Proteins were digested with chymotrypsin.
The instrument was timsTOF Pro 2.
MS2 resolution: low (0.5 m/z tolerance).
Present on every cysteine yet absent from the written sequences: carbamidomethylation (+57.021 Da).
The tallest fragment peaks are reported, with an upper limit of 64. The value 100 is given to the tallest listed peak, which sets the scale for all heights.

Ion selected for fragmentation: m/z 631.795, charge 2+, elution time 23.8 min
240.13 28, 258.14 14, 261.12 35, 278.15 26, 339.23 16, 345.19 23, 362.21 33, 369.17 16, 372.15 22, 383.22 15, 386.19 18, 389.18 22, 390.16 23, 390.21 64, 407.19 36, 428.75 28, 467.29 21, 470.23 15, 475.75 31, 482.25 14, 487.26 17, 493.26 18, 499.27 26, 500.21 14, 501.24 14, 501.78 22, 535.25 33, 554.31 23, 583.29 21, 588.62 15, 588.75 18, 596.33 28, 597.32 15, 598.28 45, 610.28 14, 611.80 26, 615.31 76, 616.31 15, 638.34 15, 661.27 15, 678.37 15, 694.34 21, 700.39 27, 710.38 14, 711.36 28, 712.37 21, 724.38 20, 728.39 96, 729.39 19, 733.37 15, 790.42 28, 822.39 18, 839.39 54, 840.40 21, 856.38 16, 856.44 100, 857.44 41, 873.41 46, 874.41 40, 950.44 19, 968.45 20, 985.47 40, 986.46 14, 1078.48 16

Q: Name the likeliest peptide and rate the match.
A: FAGNPQLQEQM (confident)

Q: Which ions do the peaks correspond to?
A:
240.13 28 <?>, 258.14 14 <b3-H2O>, 261.12 35 <y2-NH3>, 278.15 26 <y2>, 339.23 16 <?>, 345.19 23 <?>, 362.21 33 <a4>, 369.17 16 <?>, 372.15 22 <b4-H2O>, 383.22 15 <?>, 386.19 18 <?>, 389.18 22 <y3-H2O>, 390.16 23 <?>, 390.21 64 <b4>, 407.19 36 <y3>, 428.75 28 <?>, 467.29 21 <?>, 470.23 15 <b5-NH3>, 475.75 31 <?>, 482.25 14 <?>, 487.26 17 <b5>, 493.26 18 <?>, 499.27 26 <?>, 500.21 14 <?>, 501.24 14 <?>, 501.78 22 <?>, 535.25 33 <y4>, 554.31 23 <?>, 583.29 21 <?>, 588.62 15 <?>, 588.75 18 <?>, 596.33 28 <?>, 597.32 15 <?>, 598.28 45 <b6-NH3>, 610.28 14 <?>, 611.80 26 <?>, 615.31 76 <b6>, 616.31 15 <b6+i>, 638.34 15 <?>, 661.27 15 <?>, 678.37 15 <?>, 694.34 21 <?>, 700.39 27 <a7>, 710.38 14 <b7-H2O>, 711.36 28 <b7-NH3>, 712.37 21 <?>, 724.38 20 <?>, 728.39 96 <b7>, 729.39 19 <b7+i>, 733.37 15 <?>, 790.42 28 <?>, 822.39 18 <?>, 839.39 54 <b8-NH3>, 840.40 21 <b8-NH3+i>, 856.38 16 <?>, 856.44 100 <b8>, 857.44 41 <b8+i>, 873.41 46 <y7>, 874.41 40 <?>, 950.44 19 <?>, 968.45 20 <b9-NH3>, 985.47 40 <b9>, 986.46 14 <b9+i>, 1078.48 16 <?>